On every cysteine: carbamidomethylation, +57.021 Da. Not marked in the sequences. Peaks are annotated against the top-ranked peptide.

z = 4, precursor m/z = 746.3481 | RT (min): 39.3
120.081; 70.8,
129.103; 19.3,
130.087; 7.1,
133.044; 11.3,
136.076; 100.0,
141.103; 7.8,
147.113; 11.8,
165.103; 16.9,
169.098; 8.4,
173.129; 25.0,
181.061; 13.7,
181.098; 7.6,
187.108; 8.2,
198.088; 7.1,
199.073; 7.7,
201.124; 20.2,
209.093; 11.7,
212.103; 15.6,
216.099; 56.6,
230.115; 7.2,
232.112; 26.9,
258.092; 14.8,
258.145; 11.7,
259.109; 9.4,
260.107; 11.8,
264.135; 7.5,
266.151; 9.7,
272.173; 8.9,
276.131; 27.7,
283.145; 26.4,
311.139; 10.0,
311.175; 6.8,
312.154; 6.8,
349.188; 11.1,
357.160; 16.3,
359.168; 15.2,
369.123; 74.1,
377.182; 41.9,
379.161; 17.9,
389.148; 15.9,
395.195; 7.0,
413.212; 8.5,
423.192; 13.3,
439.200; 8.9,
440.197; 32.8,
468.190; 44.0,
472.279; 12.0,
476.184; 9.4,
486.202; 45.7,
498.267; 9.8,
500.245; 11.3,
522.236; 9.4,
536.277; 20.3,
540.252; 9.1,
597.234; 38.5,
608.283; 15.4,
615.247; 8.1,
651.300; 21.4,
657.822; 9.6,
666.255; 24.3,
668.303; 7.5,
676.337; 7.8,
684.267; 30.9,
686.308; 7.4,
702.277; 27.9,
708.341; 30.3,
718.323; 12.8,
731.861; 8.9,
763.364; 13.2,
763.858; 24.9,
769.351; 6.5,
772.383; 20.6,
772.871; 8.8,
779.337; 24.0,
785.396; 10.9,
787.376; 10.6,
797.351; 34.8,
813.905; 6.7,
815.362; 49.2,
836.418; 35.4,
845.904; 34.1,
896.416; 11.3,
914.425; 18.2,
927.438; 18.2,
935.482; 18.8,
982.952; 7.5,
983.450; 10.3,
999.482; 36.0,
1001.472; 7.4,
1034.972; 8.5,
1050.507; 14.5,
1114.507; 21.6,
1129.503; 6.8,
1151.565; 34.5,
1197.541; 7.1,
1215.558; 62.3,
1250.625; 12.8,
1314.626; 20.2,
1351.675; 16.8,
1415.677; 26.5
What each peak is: 147.113 is y1, 423.192 is y3, 536.277 is y4, 651.300 is y5, 836.418 is y7, 999.482 is y8, 500.245 is y8^2+, 1114.507 is y9, 1215.558 is y10, 608.283 is y10^2+, 1314.626 is y11, 657.822 is y11^2+, 1415.677 is y12, 708.341 is y12^2+, 845.904 is y14^2+, 927.438 is y15^2+, 1034.972 is y17^2+, 486.202 is b4, 615.247 is b5, 702.277 is b6, 815.362 is b7, 914.425 is b8, 1001.472 is b9, 129.103 is y1-H2O, 130.087 is y1-NH3, 258.145 is y2-H2O, 472.279 is y4-CH4SO, 935.482 is y8-CH4SO, 1050.507 is y9-CH4SO, 1151.565 is y10-CH4SO, 1197.541 is y10-H2O, 1250.625 is y11-CH4SO, 1351.675 is y12-CH4SO, 676.337 is y12-CH4SO^2+, 763.364 is y13-H2O^2+, 763.858 is y13-NH3^2+, 813.905 is y14-CH4SO^2+, 982.952 is y16-NH3^2+, 209.093 is b2-H2O, 369.123 is b3-H2O, 468.190 is b4-H2O, 597.234 is b5-H2O, 684.267 is b6-H2O, 797.351 is b7-H2O, 896.416 is b8-H2O, 983.450 is b9-H2O, 169.098 is int(VS-H2O), 173.129 is int(SL-CO), 187.108 is int(VS), 198.088 is int(SQ-H2O), 201.124 is int(SL), 212.103 is int(QT-H2O), 216.099 is int(SQ), 230.115 is int(QT), 232.112 is int(CV-CO), 258.092 is int(PC), 260.107 is int(CV), 283.145 is int(YF-CO), 311.139 is int(YF), 349.188 is int(YGK), 357.160 is int(PCV), 377.182 is int(FQT), 379.161 is int(SQY), 389.148 is int(CVE), 439.200 is int(QYF), 476.184 is int(CVES), 120.081 is immonium F, 133.044 is immonium C(cam), 136.076 is immonium Y
Proposed sequence: EPCVESLVSQYFQTVTDYGKDLM(ox)EK
Estimated confidence: near certain
Modified residues: oxidation on M23 | Molecular formula: C130H200N30O46S2 | Theoretical neutral mass: 2981.3674 Da | Mass error: -1.4 ppm | Explained intensity: 81% | Bonds covered: 18 of 24 | Stretches of unproven order: E1-V4, F12-Q13, G19-K20, M23-E24

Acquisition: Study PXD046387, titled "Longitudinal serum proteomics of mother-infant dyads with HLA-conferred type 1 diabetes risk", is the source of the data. The analysed material came from Homo sapiens. Recorded for this sample: material: serum; clinical group: HLA-conferred type 1 diabetes risk. The proteins were cleaved with trypsin. Instrument: Q Exactive HF; fragmentation: HCD.